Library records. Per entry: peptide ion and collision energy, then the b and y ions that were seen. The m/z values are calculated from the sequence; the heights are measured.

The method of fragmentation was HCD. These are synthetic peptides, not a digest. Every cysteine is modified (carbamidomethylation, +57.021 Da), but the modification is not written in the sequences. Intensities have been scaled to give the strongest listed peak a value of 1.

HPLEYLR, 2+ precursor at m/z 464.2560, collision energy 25
175.119|0.062 <y1>
235.119|0.259 <b2>
288.203|0.008 <y2>
348.203|0.011 <b3>
395.727|0.831 <y6(2+)>
451.266|0.069 <y3>
477.246|0.011 <b4>
580.309|0.203 <y4>
640.309|0.015 <b5>
693.393|0.353 <y5>
753.393|0.024 <b6>
790.446|1.000 <y6>

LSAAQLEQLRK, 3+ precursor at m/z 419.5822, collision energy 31
147.113|0.898 <y1>
201.123|0.354 <b2>
457.775|0.251 <y7(2+)>
493.293|0.543 <y8(2+)>
528.812|0.779 <y9(2+)>
544.357|0.181 <y4>
572.328|1.000 <y10(2+)>
673.399|0.687 <y5>
786.483|0.595 <y6>
914.542|0.229 <y7>
985.579|0.203 <y8>

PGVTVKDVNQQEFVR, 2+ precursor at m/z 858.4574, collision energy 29
155.081|0.264 <b2>
175.119|0.206 <y1>
254.150|0.489 <b3>
274.187|0.048 <y2>
355.198|0.434 <b4>
421.256|0.155 <y3>
454.266|0.359 <b5>
550.298|0.073 <y4>
582.361|0.213 <b6>
631.828|0.256 <y10(2+)>
648.333|0.031 <b12(2+)>
678.357|0.083 <y5>
681.362|0.124 <y11(2+)>
697.388|0.148 <b7>
731.886|0.406 <y12(2+)>
781.420|0.175 <y13(2+)>
796.456|0.160 <b8>
806.416|0.108 <y6>
809.931|0.234 <y14(2+)>
910.499|0.051 <b9>
920.458|0.403 <y7>
1019.527|0.412 <y8>
1038.558|0.039 <b10>
1134.554|1.000 <y9>
1166.616|0.018 <b11>
1262.649|0.928 <y10>
1295.659|0.049 <b12>
1361.717|0.325 <y11>
1442.727|0.021 <b13>
1462.765|0.165 <y12>
1541.796|0.053 <b14>

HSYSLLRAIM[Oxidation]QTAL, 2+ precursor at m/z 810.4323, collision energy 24
132.102|0.028 <y1>
225.098|0.355 <b2>
388.162|0.062 <b3>
432.245|0.056 <y4>
579.281|0.147 <y5>
588.278|0.056 <b5>
594.813|0.042 <b10(2+)>
658.843|0.242 <b11(2+)>
701.362|0.106 <b6>
709.366|0.768 <b12(2+)>
744.885|1.000 <b13(2+)>
763.402|0.037 <y7>
857.463|0.091 <b7>
919.503|0.088 <y8>
1041.584|0.198 <b9>
1188.619|0.094 <b10>
1232.703|0.082 <y11>
1316.678|0.046 <b11>
1395.766|0.202 <y12>
1482.798|0.107 <y13>

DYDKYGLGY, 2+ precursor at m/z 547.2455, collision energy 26
182.081|0.304 <y1>
239.103|0.445 <y2>
279.098|0.183 <b2>
352.187|0.026 <y3>
394.124|0.046 <b3>
409.208|0.022 <y4>
428.198|0.005 <b7(2+)>
456.709|0.007 <b8(2+)>
489.732|0.043 <y8(2+)>
522.219|0.015 <b4>
572.271|0.087 <y5>
685.283|0.034 <b5>
700.366|0.176 <y6>
742.304|0.062 <b6>
815.393|1.000 <y7>
855.388|0.185 <b7>
912.410|0.122 <b8>
978.457|0.009 <y8>

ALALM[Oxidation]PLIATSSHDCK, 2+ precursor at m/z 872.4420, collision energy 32
147.113|0.032 <y1>
185.128|0.199 <b2>
256.166|0.360 <b3>
307.143|0.059 <y2>
369.250|0.149 <b4>
516.285|0.055 <b5>
559.229|0.071 <y4>
614.803|0.058 <y11(2+)>
646.261|0.068 <y5>
733.293|0.078 <y6>
834.341|0.101 <y7>
905.378|0.325 <y8>
1018.462|0.142 <y9>
1131.546|0.047 <y10>
1228.599|1.000 <y11>
1375.634|0.080 <y12>

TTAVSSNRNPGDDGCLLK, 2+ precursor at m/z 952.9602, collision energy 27
147.113|0.273 <y1>
260.197|0.339 <y2>
274.140|0.175 <b3>
373.281|0.145 <y3>
590.333|1.000 <y5>
686.808|0.123 <b14(2+)>
705.360|0.858 <y6>
723.344|0.098 <y13(2+)>
766.823|0.312 <b15(2+)>
816.394|0.168 <y15(2+)>
823.365|0.360 <b16(2+)>
851.912|0.248 <y16(2+)>
879.907|0.410 <b17(2+)>
931.459|0.724 <b9>
974.461|0.507 <y9>
1088.504|0.132 <y10>
1200.560|0.895 <b12>
1315.587|0.947 <b13>
1645.724|0.281 <b16>
1758.807|0.177 <b17>

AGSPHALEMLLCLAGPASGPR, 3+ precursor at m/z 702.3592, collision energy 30
244.135|0.054 <y5(2+)>
292.661|0.120 <y6(2+)>
329.193|0.076 <y3>
416.225|0.051 <y4>
493.248|0.046 <y10(2+)>
504.253|0.148 <b10(2+)>
560.795|0.118 <b11(2+)>
584.315|0.384 <y6>
634.331|0.063 <b7>
640.810|0.135 <b12(2+)>
641.337|1.000 <y7>
712.374|0.808 <y8>
763.373|0.088 <b8>
825.458|0.283 <y9>
894.414|0.238 <b9>
985.488|0.283 <y10>
1007.498|0.361 <b10>
1098.572|0.063 <y11>
1120.582|0.223 <b11>
1280.613|0.075 <b12>

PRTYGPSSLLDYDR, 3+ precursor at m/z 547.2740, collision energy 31
175.119|0.178 <y1>
254.161|0.022 <b2>
288.150|0.027 <b5(2+)>
290.146|0.040 <y2>
336.677|0.067 <b6(2+)>
341.164|0.028 <y5(2+)>
355.209|0.005 <b3>
380.193|0.077 <b7(2+)>
397.706|0.006 <y6(2+)>
423.709|0.097 <b8(2+)>
453.209|0.448 <y3>
480.251|0.013 <b9(2+)>
518.272|0.048 <b4>
533.264|0.011 <y9(2+)>
568.236|0.925 <y4>
575.294|0.420 <b5>
594.306|0.012 <b11(2+)>
681.320|1.000 <y5>
759.378|0.093 <b7>
794.404|0.161 <y6>
846.410|0.319 <b8>
881.436|0.132 <y7>
959.495|0.233 <b9>
968.468|0.103 <y8>